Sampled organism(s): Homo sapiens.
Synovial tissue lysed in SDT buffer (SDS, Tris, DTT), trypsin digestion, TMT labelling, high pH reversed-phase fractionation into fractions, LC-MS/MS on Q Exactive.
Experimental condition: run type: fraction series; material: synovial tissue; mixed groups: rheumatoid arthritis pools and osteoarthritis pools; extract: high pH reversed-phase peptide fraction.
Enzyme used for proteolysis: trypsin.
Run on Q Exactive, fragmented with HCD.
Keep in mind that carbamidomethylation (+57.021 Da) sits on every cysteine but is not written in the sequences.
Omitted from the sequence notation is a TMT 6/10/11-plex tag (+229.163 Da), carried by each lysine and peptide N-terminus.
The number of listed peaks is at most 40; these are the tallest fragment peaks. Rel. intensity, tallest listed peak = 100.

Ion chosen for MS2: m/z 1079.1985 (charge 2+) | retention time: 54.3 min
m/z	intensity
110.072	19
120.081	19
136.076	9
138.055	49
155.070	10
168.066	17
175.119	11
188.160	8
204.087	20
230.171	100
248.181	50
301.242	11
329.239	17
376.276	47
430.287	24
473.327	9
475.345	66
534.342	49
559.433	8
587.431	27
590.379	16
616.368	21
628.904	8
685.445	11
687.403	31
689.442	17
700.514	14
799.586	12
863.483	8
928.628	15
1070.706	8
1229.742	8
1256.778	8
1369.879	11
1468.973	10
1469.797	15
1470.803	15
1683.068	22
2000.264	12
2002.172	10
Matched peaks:
230.171	tag ion
376.276	y1
475.345	y2
559.433	a1
587.431	b1
590.379	y3
628.904	b8 2+
685.445	b9 2+
689.442	y4
700.514	b2
799.586	b3
928.628	b4
1369.879	b9
1468.973	b10
1683.068	b12
Putative peptide: KLVEGLSALVVDVK, probability 99%
Chemical formula: C91[13C]12H180N19[15N]3O26
Calculated monoisotopic mass: 2156.3753 Da
Precursor error: +3.3 ppm
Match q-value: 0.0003
Measured neutral mass: 2156.382 Da
Residues whose order the peaks leave open: G5-A8